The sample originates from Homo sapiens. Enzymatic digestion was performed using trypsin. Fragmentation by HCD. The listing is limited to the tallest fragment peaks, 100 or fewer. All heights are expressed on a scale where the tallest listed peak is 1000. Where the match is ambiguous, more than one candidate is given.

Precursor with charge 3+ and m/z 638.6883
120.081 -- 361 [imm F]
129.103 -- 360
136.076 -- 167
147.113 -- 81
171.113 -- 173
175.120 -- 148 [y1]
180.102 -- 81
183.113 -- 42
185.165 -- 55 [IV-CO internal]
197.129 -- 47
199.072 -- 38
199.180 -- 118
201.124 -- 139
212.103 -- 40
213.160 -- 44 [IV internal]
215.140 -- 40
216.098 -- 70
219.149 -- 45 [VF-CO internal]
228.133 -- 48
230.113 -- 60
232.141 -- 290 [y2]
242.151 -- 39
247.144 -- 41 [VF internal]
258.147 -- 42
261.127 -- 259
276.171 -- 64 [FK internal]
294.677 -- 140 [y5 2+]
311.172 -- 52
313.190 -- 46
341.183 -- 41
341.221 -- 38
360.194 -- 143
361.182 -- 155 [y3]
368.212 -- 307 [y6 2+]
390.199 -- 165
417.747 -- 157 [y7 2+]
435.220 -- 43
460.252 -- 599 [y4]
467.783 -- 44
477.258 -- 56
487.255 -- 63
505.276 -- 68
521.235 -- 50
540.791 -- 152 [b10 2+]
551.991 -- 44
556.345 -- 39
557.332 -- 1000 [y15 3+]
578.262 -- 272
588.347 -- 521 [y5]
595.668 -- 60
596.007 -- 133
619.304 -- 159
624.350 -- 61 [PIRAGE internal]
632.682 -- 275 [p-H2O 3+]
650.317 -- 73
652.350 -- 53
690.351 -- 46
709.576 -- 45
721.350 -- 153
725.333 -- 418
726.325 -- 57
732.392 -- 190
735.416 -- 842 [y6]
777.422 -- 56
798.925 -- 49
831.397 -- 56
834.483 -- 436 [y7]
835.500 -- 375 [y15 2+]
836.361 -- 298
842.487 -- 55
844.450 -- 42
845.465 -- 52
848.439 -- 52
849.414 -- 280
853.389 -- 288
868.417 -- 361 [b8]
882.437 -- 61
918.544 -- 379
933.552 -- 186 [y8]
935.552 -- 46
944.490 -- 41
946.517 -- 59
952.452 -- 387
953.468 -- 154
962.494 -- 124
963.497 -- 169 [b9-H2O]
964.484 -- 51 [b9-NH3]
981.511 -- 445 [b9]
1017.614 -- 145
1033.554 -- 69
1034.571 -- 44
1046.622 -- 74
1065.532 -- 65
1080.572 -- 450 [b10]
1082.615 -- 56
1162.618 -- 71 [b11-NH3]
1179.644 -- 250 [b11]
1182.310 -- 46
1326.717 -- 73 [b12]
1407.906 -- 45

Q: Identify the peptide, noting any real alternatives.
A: {"EDPIRAGEIVVFKVEGR": 0.99}